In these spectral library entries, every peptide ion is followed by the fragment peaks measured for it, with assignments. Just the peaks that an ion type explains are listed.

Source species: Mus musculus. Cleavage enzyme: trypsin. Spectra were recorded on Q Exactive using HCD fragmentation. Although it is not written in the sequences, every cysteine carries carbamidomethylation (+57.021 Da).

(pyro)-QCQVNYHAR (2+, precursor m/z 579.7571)
84.045 Th / 29 a1
87.055 Th / 100 immonium N
101.071 Th / 25 immonium Q
133.042 Th / 24 immonium C(cam)
158.092 Th / 13 y1-17
175.118 Th / 33 y1
244.074 Th / 20 a2
246.155 Th / 18 y2
272.068 Th / 42 b2
383.214 Th / 38 y3
400.128 Th / 46 b3
457.182 Th / 11 b7^2+
546.277 Th / 34 y4
643.292 Th / 22 y5-17
660.319 Th / 56 y5
759.389 Th / 26 y6
887.441 Th / 20 y7
Match confidence: 99%

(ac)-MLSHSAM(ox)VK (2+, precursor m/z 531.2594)
84.081 Th / 24 immonium K-17
86.097 Th / 100 immonium L/I
104.053 Th / 11 immonium M
110.071 Th / 29 immonium H
129.102 Th / 24 y1-18
130.086 Th / 12 y1-17
146.063 Th / 17 a1
147.112 Th / 23 y1
173.127 Th / 5 int LS-28
174.058 Th / 9 b1
183.112 Th / 4 int LS-18
201.122 Th / 4 int LS
225.097 Th / 14 int SH
246.180 Th / 7 y2
287.141 Th / 13 b2
312.675 Th / 8 y6-64^2+
329.216 Th / 5 y3-64
335.670 Th / 4 y6-18^2+
344.676 Th / 14 y6^2+
356.192 Th / 6 y7-64^2+
388.190 Th / 9 y7^2+
393.215 Th / 4 y3
400.254 Th / 4 y4-64
444.731 Th / 8 y8^2+
464.252 Th / 5 y4
487.286 Th / 15 y5-64
499.258 Th / 7 p-64^2+
551.283 Th / 23 y5
624.345 Th / 12 y6-64
651.290 Th / 6 b6-18
669.296 Th / 4 b6
688.344 Th / 10 y6
711.376 Th / 16 y7-64
752.339 Th / 4 b7-64
775.375 Th / 17 y7
816.333 Th / 5 b7
824.464 Th / 9 y8-64
Match confidence: 99%

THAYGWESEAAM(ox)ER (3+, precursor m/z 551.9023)
136.075 Th / 54 immonium Y
158.092 Th / 18 y1-17
159.091 Th / 53 immonium W
175.118 Th / 58 y1
239.113 Th / 51 b2
261.619 Th / 11 y4^2+
297.138 Th / 11 y5^2+
310.150 Th / 47 b3
387.197 Th / 13 y3-64
451.195 Th / 23 y3
458.233 Th / 54 y4-64
522.233 Th / 62 y4
529.271 Th / 100 y5-64
530.234 Th / 34 b5
593.269 Th / 91 y5
658.314 Th / 26 y6-64
688.316 Th / 12 a6
716.313 Th / 48 b6
722.312 Th / 15 y6
745.345 Th / 54 y7-64
809.344 Th / 37 y7
845.355 Th / 31 b7
Match confidence: 99%

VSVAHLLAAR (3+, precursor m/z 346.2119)
72.081 Th / 100 immonium V
86.096 Th / 9 immonium L/I
110.071 Th / 30 immonium H
112.087 Th / 1 immonium R-17
158.092 Th / 4 y1-17
159.112 Th / 38 a2
175.118 Th / 12 y1
181.108 Th / 7 int AH-28
185.128 Th / 1 int LA
187.107 Th / 17 b2
209.102 Th / 17 int AH
223.154 Th / 6 int HL-28
227.175 Th / 1 int LL
229.129 Th / 2 y2-17
246.155 Th / 2 y2
251.149 Th / 7 int HL
258.144 Th / 2 int SVA
300.165 Th / 2 y3-17
308.171 Th / 5 int VAH
317.192 Th / 9 y3
322.186 Th / 5 int AHL
340.713 Th / 25 y6^2+
376.231 Th / 12 y7^2+
395.203 Th / 6 int SVAH
413.250 Th / 2 y4-17
421.255 Th / 1 int VAHL
425.766 Th / 2 y8^2+
430.276 Th / 30 y4
435.270 Th / 2 int AHLL
469.281 Th / 6 y9^2+
543.359 Th / 40 y5
680.417 Th / 12 y6
751.454 Th / 15 y7
Match confidence: 99%